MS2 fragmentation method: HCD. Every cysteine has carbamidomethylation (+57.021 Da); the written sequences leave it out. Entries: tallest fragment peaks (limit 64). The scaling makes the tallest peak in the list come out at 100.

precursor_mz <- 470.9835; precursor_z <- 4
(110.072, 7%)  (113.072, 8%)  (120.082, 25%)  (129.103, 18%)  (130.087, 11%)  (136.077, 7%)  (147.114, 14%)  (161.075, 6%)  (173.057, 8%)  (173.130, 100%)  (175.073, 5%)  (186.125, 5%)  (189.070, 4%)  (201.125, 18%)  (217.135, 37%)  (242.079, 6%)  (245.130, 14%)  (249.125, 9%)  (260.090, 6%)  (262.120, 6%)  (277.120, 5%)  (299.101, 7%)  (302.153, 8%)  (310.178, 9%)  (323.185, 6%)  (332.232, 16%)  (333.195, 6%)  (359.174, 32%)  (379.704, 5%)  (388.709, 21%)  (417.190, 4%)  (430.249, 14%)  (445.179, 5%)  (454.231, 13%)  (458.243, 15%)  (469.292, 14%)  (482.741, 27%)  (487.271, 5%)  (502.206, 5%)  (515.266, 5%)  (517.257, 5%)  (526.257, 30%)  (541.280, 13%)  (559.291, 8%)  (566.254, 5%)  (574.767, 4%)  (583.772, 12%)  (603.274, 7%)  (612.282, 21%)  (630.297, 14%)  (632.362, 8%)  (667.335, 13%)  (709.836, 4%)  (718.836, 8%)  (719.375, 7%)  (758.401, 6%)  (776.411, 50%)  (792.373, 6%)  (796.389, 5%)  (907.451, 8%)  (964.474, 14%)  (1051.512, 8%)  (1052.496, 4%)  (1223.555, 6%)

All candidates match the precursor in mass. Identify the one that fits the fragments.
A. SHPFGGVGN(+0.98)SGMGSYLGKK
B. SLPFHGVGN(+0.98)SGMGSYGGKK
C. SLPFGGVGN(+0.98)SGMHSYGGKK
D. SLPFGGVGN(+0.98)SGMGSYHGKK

Candidate D, SLPFGGVGN(+0.98)SGMGSYHGKK. Matched ions (b and y): 2 for A, 5 for B, 17 for C and 19 for D.

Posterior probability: 0.99
Explained peaks: H immonium 110.072, F immonium 120.082, y1-H2O+ 129.103, y1-NH3+ 130.087, Y immonium 136.077, y1+ 147.114, int. GM-CO 161.075, int. GN(+0.98) 173.057, a2+ 173.130, int. GK 186.125, int. GM 189.070, b2+ 201.125, int. PF-CO 217.135, int. GN(+0.98)S-H2O 242.079, int. PF 245.130, int. GN(+0.98)S 260.090, int. FGG 262.120, int. PFG 302.153, int. HGK 323.185, y3+ 332.232, int. PFGG 359.174, y7-H2O++ 379.704, y7++ 388.709, y8++ 454.231, int. PFGGV 458.243, y4+ 469.292, y9++ 482.741, int. PFGGVG 515.266, y10++ 526.257, b6-H2O+ 541.280, b6+ 559.291, y11-H2O++ 574.767, y11++ 583.772, y12-H2O++ 603.274, y12++ 612.282, y5+ 632.362, y15-H2O++ 709.836, y15++ 718.836, y7-H2O+ 758.401, y7+ 776.411, y16++ 792.373, y8+ 907.451, y9+ 964.474, y10+ 1051.512, y12+ 1223.555